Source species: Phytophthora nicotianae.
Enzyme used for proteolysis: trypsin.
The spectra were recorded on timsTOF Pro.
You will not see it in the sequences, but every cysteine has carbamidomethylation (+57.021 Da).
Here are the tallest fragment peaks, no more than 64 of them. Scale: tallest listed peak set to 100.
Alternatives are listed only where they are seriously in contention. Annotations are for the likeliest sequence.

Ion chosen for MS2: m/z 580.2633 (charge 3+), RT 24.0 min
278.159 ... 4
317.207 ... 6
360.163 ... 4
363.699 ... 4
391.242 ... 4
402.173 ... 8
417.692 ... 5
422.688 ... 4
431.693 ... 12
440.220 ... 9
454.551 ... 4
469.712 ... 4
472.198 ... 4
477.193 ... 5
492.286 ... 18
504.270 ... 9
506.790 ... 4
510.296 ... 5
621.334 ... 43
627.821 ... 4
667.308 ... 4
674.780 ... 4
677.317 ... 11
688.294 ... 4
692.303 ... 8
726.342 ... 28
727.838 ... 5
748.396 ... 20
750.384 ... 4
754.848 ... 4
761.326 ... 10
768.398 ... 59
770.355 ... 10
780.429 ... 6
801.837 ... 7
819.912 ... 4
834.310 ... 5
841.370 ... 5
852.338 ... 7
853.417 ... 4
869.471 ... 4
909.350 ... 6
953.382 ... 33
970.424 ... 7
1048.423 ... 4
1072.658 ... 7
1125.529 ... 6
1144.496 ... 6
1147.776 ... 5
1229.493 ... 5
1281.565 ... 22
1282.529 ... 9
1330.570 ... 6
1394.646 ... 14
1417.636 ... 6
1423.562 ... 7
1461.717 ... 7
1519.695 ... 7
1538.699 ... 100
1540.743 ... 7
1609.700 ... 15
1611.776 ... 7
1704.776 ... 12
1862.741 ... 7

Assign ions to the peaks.
y3 +IMK 391.24, y4 +T 492.29, y5 +Q(deam) 621.33, y6 +F 768.40, y9 +DCT 1144.50, y10 +H 1281.57, y11 +I 1394.65, y12++ +G 726.34, y13 +S 1538.70, b12++ 674.78, y6-H2O 750.38, b5-H2O 440.22, b7-H2O 692.30, b8-H2O 852.34, b9-H2O 953.38, b9-H2O++ 477.19, b11-H2O 1229.49

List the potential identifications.
EASGIHDCTFQ(deam)TIMK, 0.99

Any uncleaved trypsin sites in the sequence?
Zero missed sites.

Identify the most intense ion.
That peak, m/z 1538.699, is y13: the last 13 residues (SGIHDCTFQTIMK), charge 1+.

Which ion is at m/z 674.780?
Assignment for m/z 674.780: b12++, i.e. the first 12 residues (EASGIHDCTFQT), charge 2+.